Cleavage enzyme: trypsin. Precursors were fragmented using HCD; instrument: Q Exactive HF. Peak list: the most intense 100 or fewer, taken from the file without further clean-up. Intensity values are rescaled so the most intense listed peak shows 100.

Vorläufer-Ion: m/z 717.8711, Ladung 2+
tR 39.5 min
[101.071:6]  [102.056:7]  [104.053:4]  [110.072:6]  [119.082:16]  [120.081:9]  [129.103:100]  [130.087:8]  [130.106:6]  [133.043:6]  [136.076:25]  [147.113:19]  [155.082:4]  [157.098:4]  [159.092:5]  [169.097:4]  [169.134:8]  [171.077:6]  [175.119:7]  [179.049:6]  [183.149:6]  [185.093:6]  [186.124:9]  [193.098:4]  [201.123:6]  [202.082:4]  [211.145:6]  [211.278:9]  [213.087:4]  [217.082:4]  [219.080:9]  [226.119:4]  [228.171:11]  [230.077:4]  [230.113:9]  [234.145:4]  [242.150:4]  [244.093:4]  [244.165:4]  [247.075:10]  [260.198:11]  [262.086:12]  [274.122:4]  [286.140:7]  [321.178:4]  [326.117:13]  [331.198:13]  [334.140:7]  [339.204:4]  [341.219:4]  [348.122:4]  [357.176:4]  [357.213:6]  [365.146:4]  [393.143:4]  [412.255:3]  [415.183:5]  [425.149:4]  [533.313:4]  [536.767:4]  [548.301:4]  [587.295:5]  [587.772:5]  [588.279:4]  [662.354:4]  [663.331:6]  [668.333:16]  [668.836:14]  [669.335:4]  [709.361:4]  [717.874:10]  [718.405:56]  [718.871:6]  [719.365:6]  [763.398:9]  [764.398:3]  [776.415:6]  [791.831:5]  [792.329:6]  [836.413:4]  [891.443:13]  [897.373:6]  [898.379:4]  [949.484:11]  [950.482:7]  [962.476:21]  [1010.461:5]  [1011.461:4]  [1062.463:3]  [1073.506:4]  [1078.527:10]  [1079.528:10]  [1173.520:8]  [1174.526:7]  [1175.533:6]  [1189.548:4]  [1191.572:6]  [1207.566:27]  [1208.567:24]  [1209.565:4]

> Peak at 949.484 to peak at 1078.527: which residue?
The spacing of 129.043 matches glutamate (E), whose residue mass is 129.043.

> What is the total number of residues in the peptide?
11 residues long.

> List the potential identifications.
{"VKEEWTEC[+57.0215]ILK": "high, 99%"}

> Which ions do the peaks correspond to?
102.056 is immonium E, 129.103 is y_1-H2O, 130.087 is y_1-NH3, 130.106 is y_1-H2O iso1, 133.043 is immonium C(cam), 147.113 is y_1, 159.092 is immonium W, 211.145 is b_2-NH3, 228.171 is b_2, 260.198 is y_2, 339.204 is b_3-H2O, 357.213 is b_3, 533.313 is y_4, 662.354 is y_5, 668.333 is y_10²⁺, 668.836 is y_10²⁺ iso1, 669.335 is y_10²⁺ iso2, 709.361 is p-NH3²⁺, 717.874 is p²⁺, 763.398 is y_6, 764.398 is y_6 iso1, 949.484 is y_7, 950.482 is y_7 iso1, 1062.463 is b_8, 1078.527 is y_8, 1079.528 is y_8 iso1, 1189.548 is y_9-H2O, 1207.566 is y_9, 1208.567 is y_9 iso1, 1209.565 is y_9 iso2

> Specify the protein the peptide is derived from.
Hemicentin-1-like (LOC116297261, A0A6P8I0R0, Actinia tenebrosa), residues 118 to 128.

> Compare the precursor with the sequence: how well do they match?
Computed m/z 717.8685, giving +3.6 ppm error.

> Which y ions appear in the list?
y1, y2, y4, y5, y6, y7, y8, y9 and y10.